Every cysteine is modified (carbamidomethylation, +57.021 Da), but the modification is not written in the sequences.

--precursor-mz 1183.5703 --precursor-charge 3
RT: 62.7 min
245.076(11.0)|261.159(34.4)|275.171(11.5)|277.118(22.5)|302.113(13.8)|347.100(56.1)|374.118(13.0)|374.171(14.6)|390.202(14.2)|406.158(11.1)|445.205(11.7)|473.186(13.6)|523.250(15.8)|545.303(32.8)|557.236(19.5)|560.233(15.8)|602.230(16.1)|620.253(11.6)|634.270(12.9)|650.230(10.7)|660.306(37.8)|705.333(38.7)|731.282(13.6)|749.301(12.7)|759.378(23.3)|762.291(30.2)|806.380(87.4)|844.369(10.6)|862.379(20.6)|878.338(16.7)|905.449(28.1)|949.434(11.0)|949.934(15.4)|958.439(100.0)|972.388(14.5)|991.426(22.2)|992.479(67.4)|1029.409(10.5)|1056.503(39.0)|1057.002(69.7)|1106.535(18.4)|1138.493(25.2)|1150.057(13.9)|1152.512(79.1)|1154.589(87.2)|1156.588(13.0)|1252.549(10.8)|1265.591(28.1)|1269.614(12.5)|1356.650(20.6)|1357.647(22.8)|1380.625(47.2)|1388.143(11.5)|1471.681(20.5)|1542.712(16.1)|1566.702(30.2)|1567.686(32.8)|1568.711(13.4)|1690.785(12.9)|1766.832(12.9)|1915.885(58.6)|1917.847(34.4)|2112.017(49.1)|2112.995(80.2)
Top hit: IFEEDEVEFISVPVPEFADSDPANIVHDFNK
Confidence: 90%
Mods: none; Chemical formula: C162H234N36O54; Theoretical neutral mass: 3547.6671 Da; Precursor mass error: +6.2 ppm; Explained intensity: 46%; Backbone bonds with an ion: 16 of 30; Residues the ladder does not order: I1-F2, E4-D5, E6-V7, I10-V12, P13-V14, P15-F17, P22-I25, D28-K31
Assignments: b2+ = 261.159 | internal EED = 374.118 | internal PEF = 374.171 | b3+ = 390.202 | internal FEE = 406.158 | internal PEFA = 445.205 | internal EDEV = 473.186 | y4+ = 523.250 | internal PEFAD = 560.233 | b5+ = 634.270 | y5+ = 660.306 | y6+ = 759.378 | b7-H2O+ = 844.369 | b7+ = 862.379 | y17-H2O++ = 949.434 | y17-NH3++ = 949.934 | y17++ = 958.439 | b8+ = 991.426 | y19++ = 1056.503 | y19++ iso1 = 1057.002 | b9+ = 1138.493 | y10+ = 1154.589 | y11+ = 1269.614 | y12+ = 1356.650 | y12+ iso1 = 1357.647 | y13+ = 1471.681 | y14+ = 1542.712 | y17+ = 1915.885 | y19+ = 2112.017

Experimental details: Species of origin: Canis lupus lupus. Conditions of this sample: material: periodontal ligament stem cells. The protein sample was treated with trypsin for digestion. These spectra were measured on Q Exactive.